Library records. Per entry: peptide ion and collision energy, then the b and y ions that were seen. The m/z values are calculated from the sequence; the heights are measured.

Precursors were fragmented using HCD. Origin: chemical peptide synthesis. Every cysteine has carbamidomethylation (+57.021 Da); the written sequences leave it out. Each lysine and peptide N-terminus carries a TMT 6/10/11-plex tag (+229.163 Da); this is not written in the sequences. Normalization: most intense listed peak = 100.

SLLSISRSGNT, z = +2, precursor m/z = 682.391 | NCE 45
120.066 (int. 4) (y1)
234.108 (int. 5) (y2)
317.202 (int. 100) (b1)
378.162 (int. 2) (y4)
430.286 (int. 88) (b2)
493.813 (int. 8) (b7²⁺)
534.263 (int. 6) (y5)
537.329 (int. 2) (b8²⁺)
543.370 (int. 73) (b3)
565.840 (int. 3) (b9²⁺)
621.295 (int. 6) (y6)
622.862 (int. 4) (b10²⁺)
630.402 (int. 98) (b4)
734.379 (int. 4) (y7)
743.486 (int. 16) (b5)
821.411 (int. 11) (y8)
830.518 (int. 11) (b6)
934.495 (int. 8) (y9)
1047.579 (int. 5) (y10)

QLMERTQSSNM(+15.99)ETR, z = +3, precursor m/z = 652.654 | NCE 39
175.119 (int. 34) (y1)
276.167 (int. 100) (y2)
358.229 (int. 24) (b1)
405.209 (int. 7) (y3)
444.252 (int. 14) (b5²⁺)
471.313 (int. 26) (b2)
558.805 (int. 9) (b7²⁺)
602.353 (int. 18) (b3)
645.837 (int. 10) (b9²⁺)
702.859 (int. 39) (b10²⁺)
731.396 (int. 17) (b4)
799.867 (int. 4) (y13²⁺)
840.352 (int. 6) (y7)
840.898 (int. 7) (b12²⁺)
891.422 (int. 3) (b13²⁺)

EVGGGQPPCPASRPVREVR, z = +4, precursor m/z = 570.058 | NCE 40
175.119 (int. 27) (y1)
202.119 (int. 1) (y3²⁺)
274.187 (int. 40) (y2)
359.213 (int. 48) (b1)
378.230 (int. 3) (y6²⁺)
389.563 (int. 6) (y10³⁺)
403.230 (int. 6) (y3)
442.907 (int. 5) (y11³⁺)
458.281 (int. 36) (b2)
475.258 (int. 19) (y12³⁺)
499.796 (int. 2) (y8²⁺)
507.609 (int. 19) (y13³⁺)
515.303 (int. 47) (b3)
535.315 (int. 2) (y9²⁺)
572.324 (int. 74) (b4)
583.841 (int. 47) (y10²⁺)
629.346 (int. 100) (b5)
640.339 (int. 1) (y18³⁺)
663.857 (int. 19) (y11²⁺)
712.383 (int. 67) (y12²⁺)
755.452 (int. 8) (y6)
757.404 (int. 77) (b6)
760.909 (int. 34) (y13²⁺)
910.471 (int. 2) (y17²⁺)
951.510 (int. 1) (b8)
1166.675 (int. 1) (y10)